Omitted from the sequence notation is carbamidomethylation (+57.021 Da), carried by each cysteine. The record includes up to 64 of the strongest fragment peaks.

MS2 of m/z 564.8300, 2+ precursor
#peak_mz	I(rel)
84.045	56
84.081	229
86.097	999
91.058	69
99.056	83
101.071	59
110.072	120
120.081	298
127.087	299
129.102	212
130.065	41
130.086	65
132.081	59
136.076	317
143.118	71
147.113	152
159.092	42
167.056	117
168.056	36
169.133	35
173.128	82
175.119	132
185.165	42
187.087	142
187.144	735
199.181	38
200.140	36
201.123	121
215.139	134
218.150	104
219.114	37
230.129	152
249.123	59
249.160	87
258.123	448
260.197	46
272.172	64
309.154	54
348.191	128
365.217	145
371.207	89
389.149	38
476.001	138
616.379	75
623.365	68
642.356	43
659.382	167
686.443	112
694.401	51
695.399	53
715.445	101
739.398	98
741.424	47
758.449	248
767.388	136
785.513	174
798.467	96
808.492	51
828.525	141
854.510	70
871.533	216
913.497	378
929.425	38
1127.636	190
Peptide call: AWLVAK[+43.0058]IER
Conf.: 0.90
Monoisotopic mass: 1127.6451 Da
Precursor mass error: +0.3 ppm
Bond coverage: 4 of 8
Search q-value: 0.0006
Protein's organism: Pseudomonas aeruginosa
Stretches of unproven order: A1-W2, A5-E8
Identified fragments: immonium E-H2O 84.05; immonium L/I 86.10; immonium W 159.09; y(1) 175.12; a(2) 230.13; b(2) 258.12; b(3) 371.21; y(5)-NH3 642.36; y(5) 659.38; b(6)-H2O 694.40; y(6)-NH3 741.42; y(6) 758.45; y(7)-NH3 854.51; y(7) 871.53

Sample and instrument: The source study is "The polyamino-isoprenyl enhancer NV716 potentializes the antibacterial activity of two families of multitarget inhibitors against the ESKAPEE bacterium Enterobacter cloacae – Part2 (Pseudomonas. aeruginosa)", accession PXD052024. The sample was taken from Pseudomonas aeruginosa BWHPSA046. Conditions of this sample: strain: PAO1; material: total cell lysate; extract: streptavidin enrichment of desthiobiotin-clicked proteins. Proteolysis: trypsin. Measurements were performed with Q Exactive Plus as the instrument. The software merged each recognised isotope cluster into one peak at charge 1.